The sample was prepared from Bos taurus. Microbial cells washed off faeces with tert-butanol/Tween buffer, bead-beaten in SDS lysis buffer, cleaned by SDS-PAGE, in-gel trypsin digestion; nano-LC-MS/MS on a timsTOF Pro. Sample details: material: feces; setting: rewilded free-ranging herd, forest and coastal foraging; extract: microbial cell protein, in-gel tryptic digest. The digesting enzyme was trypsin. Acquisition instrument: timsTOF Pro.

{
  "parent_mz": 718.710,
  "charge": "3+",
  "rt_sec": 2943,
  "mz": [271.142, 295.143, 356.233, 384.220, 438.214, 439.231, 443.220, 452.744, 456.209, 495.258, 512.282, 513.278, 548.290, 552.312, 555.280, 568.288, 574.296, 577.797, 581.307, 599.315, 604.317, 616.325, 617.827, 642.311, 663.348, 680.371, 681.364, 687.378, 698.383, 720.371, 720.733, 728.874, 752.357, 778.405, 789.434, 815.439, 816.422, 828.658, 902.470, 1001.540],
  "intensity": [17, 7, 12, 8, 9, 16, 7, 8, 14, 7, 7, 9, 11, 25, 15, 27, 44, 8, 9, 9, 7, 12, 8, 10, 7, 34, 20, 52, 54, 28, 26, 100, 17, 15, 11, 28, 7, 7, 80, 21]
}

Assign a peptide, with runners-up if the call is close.
  AQALQSVPETQVSQLDNGLR | confident, 99%

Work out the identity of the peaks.
574.30 y5 | 687.38 y6 | 815.44 y7 | 902.47 y8 | 1001.54 y9 | 728.87 y13²⁺ | 778.41 y14²⁺ | 271.14 b3 | 384.22 b4 | 512.28 b5 | 599.32 b6 | 698.38 b7 | 443.22 y8-NH3²⁺ | 495.26 b5-NH3 | 581.31 b6-H2O | 680.37 b7-H2O | 681.36 b7-NH3 | 356.23 a4 | 456.21 int PETQ | 555.28 int PETQV | 642.31 int PETQVS

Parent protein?
Cytochrome b-c1 complex subunit 1, mitochondrial (UQCRC1, P31800), residues 39 to 58.

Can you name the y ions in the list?
y5, y6, y7, y8, y9, y13 and y14.

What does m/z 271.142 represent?
Peak at m/z 271.142, assigned b3: the first 3 residues (AQA), charge 1+.